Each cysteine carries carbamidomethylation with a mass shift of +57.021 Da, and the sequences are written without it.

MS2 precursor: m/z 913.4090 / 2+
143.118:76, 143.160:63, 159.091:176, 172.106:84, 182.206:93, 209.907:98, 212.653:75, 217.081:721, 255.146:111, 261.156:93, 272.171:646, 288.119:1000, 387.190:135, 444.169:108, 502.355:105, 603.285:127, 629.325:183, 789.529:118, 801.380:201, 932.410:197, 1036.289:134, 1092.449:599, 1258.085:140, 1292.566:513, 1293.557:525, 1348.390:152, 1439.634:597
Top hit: TDAVFSLCMGDEVEPR, probability 0.99
Chemical formula: C76H120N20O28S2
Calculated monoisotopic mass: 1824.8022 Da
Precursor mass error: +0.7 ppm
Cleavages seen: 9 of 15
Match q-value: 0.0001
Protein match: DNA gyrase subunit B (gyrB, P55992)
Organism: Helicobacter pylori
Stretches of unproven order: T1-D2, S6-L7, G10-D11, E12-E14, P15-R16
Marked peaks:
288.119  b3
217.081  b2
272.171  y2
1092.449  y9
1439.634  y12
1292.566  y11
801.380  y7
932.410  y8
629.325  y5
387.190  b4
603.285  b6-H2O
255.146  y2-NH3

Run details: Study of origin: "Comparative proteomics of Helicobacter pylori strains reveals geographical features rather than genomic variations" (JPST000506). The study profiles the whole proteomes of 7 Helicobacter pylori strains by LC-MS/MS. It searches the data against a non-redundant tryptic peptide database built from 52 sequenced H. pylori genomes, so that strains without a sequenced genome can also be analysed. Strains are clustered by proteome profile and compared with genome-based clustering, and phosphorylation sites are identified. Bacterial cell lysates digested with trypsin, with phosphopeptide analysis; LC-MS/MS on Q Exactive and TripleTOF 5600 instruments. Sample conditions: organism: Helicobacter pylori. Digested with trypsin.